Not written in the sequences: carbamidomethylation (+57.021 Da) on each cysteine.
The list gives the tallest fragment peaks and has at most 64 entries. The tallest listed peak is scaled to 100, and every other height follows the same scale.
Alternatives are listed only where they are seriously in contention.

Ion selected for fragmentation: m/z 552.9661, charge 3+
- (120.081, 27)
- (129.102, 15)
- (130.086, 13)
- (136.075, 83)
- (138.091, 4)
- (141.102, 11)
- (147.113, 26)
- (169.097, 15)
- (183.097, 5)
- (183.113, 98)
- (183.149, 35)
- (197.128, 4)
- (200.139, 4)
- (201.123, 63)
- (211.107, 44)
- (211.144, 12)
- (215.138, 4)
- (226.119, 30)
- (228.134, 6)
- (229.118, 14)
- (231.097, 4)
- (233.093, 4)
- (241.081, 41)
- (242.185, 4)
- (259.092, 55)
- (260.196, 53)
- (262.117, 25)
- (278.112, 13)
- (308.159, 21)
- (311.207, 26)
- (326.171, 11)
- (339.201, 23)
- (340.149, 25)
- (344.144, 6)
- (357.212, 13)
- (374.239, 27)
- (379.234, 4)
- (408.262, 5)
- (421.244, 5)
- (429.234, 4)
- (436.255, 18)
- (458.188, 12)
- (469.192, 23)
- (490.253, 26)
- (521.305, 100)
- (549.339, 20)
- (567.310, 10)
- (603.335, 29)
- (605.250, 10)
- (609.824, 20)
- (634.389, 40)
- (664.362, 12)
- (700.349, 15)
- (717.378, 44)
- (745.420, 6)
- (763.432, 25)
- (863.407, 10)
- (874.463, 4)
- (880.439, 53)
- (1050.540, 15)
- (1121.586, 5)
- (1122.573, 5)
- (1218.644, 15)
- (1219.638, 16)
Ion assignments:
129.102 → y1-H2O
130.086 → y1-NH3
136.075 → immonium Y
141.102 → int PA-CO
147.113 → y1
169.097 → int PA
183.149 → int PL-CO
197.128 → int VP
200.139 → int NL-CO
201.123 → a2
211.107 → b2-H2O
211.144 → int PL
226.119 → int PAG
228.134 → int NL
229.118 → b2
242.185 → y2-H2O
260.196 → y2
278.112 → int YN
308.159 → b3-H2O
326.171 → b3
339.201 → int LPAG
344.144 → int LDD
357.212 → y3-H2O
379.234 → int PLPA
421.244 → b4-H2O
436.255 → int PLPAG
458.188 → int NLDD
490.253 → y4
549.339 → int PLPAGI
603.335 → y5
609.824 → y11 2+
664.362 → b7
700.349 → y6-NH3
717.378 → y6
863.407 → y7-NH3
880.439 → y7
1050.540 → y9
1121.586 → y10
1218.644 → y11
1219.638 → y11 13C
Hits: {"EVPLPAGIYNLDDLK": 0.99}
Mods: none
Formula: C76H121N17O24
Theoretical neutral mass: 1655.8770 Da
Precursor error: -0.3 ppm
Cleavages seen: 12 of 14
Protein: General transcription and DNA repair factor IIH helicase subunit XPD (ERCC2, P18074)
Residues: 167-181
Organism: Homo sapiens
Stretches of unproven order: E1-V2

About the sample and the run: Derived from Homo sapiens. Sample details: strain: K562; treatment: none (nuclear proteome); extract: nuclear extract, FASP digest; method: label-free, SAX fractionation; fraction: SAX pH 3. The protease used was trypsin. MS/MS fragmentation: HCD.